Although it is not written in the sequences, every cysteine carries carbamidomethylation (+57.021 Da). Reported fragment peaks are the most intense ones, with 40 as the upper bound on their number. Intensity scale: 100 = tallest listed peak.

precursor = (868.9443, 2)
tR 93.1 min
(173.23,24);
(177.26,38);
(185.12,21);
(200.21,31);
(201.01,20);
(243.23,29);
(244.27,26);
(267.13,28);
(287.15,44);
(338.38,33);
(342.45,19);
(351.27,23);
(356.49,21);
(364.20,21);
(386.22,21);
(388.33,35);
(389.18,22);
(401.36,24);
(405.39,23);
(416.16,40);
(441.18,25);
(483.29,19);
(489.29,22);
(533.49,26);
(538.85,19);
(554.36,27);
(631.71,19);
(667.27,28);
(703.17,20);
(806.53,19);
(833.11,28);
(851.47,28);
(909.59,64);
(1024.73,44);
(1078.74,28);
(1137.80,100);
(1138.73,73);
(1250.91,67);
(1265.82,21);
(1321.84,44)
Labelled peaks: 173.23 a_2 | 338.38 y_2 | 388.33 a_4 | 416.16 b_4 | 667.27 y_5 | 909.59 y_7 | 1024.73 y_8 | 1137.80 y_9 | 1138.73 y_9 M+1 | 1250.91 y_10 | 1321.84 y_11
Proposed peptide: VTSQAILDEITNNYR (prob. 0.99)
Modifications: none
Elemental formula: C74H121N21O27
Calculated monoisotopic mass: 1735.8741 Da
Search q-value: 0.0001
Species: Deinococcus radiodurans
Measured neutral mass: 1735.874 Da
Residues the ladder does not order: V1-Q4, E9-I10, T11-N13, Y14-R15

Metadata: The protease used was trypsin. Fragmentation method: HCD. Fragment masses are of low resolution, good to about 0.5 m/z.